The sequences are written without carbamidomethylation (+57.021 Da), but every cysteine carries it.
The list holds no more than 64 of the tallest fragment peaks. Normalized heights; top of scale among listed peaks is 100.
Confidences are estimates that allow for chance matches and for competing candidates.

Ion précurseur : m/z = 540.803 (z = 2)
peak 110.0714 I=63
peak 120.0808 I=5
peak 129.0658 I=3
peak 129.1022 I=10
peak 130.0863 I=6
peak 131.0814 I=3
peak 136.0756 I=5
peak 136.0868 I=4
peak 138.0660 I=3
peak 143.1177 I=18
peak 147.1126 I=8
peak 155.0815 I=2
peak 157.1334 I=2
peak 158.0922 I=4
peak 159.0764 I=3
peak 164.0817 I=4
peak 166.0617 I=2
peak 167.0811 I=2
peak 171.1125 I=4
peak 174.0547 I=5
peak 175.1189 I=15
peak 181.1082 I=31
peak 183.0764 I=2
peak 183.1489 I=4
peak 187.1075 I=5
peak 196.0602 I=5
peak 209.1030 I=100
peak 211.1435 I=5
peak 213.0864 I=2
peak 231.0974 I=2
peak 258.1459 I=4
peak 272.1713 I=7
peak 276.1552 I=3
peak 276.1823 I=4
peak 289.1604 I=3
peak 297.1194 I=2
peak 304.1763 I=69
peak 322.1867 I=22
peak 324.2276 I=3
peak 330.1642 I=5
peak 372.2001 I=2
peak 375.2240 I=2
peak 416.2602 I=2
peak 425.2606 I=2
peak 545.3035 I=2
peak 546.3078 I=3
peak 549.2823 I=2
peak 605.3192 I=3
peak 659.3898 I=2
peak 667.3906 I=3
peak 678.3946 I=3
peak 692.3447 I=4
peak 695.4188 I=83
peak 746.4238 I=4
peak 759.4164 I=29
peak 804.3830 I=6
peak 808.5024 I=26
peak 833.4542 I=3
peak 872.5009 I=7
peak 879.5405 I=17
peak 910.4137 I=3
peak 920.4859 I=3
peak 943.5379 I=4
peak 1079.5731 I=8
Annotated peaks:
110.0714,immonium H
158.0922,y1-NH3
175.1189,y1
181.1082,a2
183.1489,internal IP-CO
209.1030,b2
211.1435,internal IP
289.1604,y3
304.1763,b3-H2O
322.1867,b3
324.2276,internal IPI
372.2001,y4-CH4SO
549.2823,y5
695.4188,y7-CH4SO
759.4164,y7
808.5024,y8-CH4SO
872.5009,y8
879.5405,y9-CH4SO
943.5379,y9
ID: HAIPIIM(+15.99)GGR (high, 99%)
Chemical formula: C47H81N15O12S
Calculated monoisotopic mass: 1079.5910 Da
Intensity explained: 73%
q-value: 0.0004
Neutral mass: 1079.591 Da

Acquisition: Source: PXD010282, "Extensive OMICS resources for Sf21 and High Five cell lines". The study covers Spodoptera frugiperda and Trichoplusia ni. The sample: strain: Sf21; material: cells; extract: tryptic peptides, high pH reversed-phase prefractionated; method: MaxQuant Andromeda peak list, HCD FTMS. Protein cleavage by trypsin. Multiply charged fragments may be listed at their singly charged m/z, since the data were charge-deconvoluted.